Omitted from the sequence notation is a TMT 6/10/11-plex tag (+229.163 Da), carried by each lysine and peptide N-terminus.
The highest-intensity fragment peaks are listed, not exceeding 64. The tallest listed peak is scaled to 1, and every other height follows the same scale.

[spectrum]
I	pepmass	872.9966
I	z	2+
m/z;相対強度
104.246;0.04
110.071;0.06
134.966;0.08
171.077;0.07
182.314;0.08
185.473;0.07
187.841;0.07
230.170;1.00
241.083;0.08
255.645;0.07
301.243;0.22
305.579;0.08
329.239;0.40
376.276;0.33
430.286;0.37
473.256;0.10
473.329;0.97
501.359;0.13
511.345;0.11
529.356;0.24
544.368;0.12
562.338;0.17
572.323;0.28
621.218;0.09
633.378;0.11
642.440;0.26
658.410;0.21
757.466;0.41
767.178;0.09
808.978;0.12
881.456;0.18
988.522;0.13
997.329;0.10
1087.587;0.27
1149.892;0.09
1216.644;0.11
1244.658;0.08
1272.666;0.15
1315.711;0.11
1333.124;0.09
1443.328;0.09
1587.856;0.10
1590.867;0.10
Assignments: 230.170 (intact tag), 301.243 (a1+), 329.239 (b1+), 376.276 (y1+), 430.286 (b2+), 473.329 (y2+), 501.359 (a3+), 511.345 (b3-H2O+), 529.356 (b3+), 544.368 (y3+), 642.440 (b4+), 658.410 (y4+), 757.466 (b5+), 988.522 (y7+), 1087.587 (b8+), 1216.644 (y9+), 1272.666 (b10+), 1315.711 (y10+)
Top candidate: VTVLDTNDNAPK, probability 99%
Formula: C70[13C]8H131N17[15N]2O25
Calculated mass: 1743.9773 Da
Cleavages seen: 9 of 11
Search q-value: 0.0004
From protein: Protocadherin 1 (PCDH1, A0A8C0LZG4)
Neutral mass: 1743.979 Da
Order not shown by the fragments: T6-D8

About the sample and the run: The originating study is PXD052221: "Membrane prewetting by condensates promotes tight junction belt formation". The biological material was derived from Canis lupus familiaris. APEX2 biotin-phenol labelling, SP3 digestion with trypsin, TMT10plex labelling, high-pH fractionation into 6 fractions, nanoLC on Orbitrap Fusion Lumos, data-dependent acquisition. Conditions of this sample: strain: MDCK-II. The protein sample was treated with trypsin for digestion. MS/MS acquired on Orbitrap Fusion Lumos.